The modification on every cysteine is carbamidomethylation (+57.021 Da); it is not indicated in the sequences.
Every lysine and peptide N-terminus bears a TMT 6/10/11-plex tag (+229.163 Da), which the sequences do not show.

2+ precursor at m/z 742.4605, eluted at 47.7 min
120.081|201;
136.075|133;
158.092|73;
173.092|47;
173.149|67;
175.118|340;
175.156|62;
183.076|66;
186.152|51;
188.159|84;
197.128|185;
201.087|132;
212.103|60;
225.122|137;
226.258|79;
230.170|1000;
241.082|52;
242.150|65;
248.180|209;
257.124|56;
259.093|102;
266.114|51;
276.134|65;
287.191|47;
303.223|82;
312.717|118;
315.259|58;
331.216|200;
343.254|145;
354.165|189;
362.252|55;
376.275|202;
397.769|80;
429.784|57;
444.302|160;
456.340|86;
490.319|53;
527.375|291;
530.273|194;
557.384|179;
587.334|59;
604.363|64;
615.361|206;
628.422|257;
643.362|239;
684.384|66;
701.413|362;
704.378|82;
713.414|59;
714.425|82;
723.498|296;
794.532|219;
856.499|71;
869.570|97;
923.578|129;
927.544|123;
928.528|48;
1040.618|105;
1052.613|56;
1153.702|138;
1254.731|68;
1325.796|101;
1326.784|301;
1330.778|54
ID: TLLAIQQQALR
Conf.: 99%
Runners-up: none close
Mods: only the fixed ones; Formula: C63[13C]4H119N18[15N]O18; Theoretical neutral mass: 1482.9085 Da; Precursor mass error: -1.4 ppm; Share of listed intensity explained: 38%; Bonds covered: 6 of 10; Protein match: Angiomotin-like protein 2 (AMOTL2, Q9Y2J4); Organism: Homo sapiens; Precursor neutral mass: 1482.906 Da
Peak assignments:
* 158.092 = y1-NH3
* 175.118 = y1
* 230.170 = whole tag
* 303.223 = a1
* 331.216 = b1
* 444.302 = b2
* 557.384 = b3
* 615.361 = y5
* 628.422 = b4
* 723.498 = b5-H2O
* 856.499 = y7
* 869.570 = b6
* 927.544 = y8
* 1040.618 = y9
* 1153.702 = y10

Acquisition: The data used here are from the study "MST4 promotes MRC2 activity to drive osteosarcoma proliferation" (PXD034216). The sample material stems from Homo sapiens. Sample conditions: strain: SaOS-2; material: osteosarcoma cells; tmt mix: MST4 overexpression and empty vector control, three replicates each. The peptides come from proteins digested with trypsin. How were the spectra acquired? On Orbitrap Fusion, using HCD.